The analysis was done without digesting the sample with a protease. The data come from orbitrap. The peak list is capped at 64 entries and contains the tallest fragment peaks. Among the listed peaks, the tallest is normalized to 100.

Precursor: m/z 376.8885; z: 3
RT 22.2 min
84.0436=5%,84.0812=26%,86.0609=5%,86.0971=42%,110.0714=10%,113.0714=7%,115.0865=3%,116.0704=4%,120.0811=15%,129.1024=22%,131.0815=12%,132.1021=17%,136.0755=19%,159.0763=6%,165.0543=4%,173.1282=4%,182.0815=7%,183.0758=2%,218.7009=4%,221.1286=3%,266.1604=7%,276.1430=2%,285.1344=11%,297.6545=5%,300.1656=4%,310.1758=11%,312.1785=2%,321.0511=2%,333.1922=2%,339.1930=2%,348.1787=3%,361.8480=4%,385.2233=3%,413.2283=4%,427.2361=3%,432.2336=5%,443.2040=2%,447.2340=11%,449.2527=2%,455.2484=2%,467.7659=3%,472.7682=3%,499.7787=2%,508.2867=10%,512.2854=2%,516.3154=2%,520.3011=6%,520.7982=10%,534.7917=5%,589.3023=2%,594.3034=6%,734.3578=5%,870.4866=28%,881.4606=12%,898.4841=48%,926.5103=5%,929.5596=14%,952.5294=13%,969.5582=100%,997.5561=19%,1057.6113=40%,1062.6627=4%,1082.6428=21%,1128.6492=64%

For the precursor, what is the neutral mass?
Computed: 1127.644 Da. Method: (m/z − 1.00728) × 3.

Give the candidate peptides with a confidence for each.
AQRKEREVL
Posterior probability: 0.99
Runners-up: n/a

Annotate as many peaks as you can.
84.04: imm. E-H2O
84.08: imm. K-NH3
86.10: imm. L/I
132.10: y1
183.08: b2-NH3
385.22: b6++
516.32: y4
520.30: y8-H2O++
520.80: y8-NH3++
870.49: a7
881.46: b7-NH3
898.48: b7
929.56: y7
969.56: a8
997.56: b8
1057.61: y8
1128.65: prec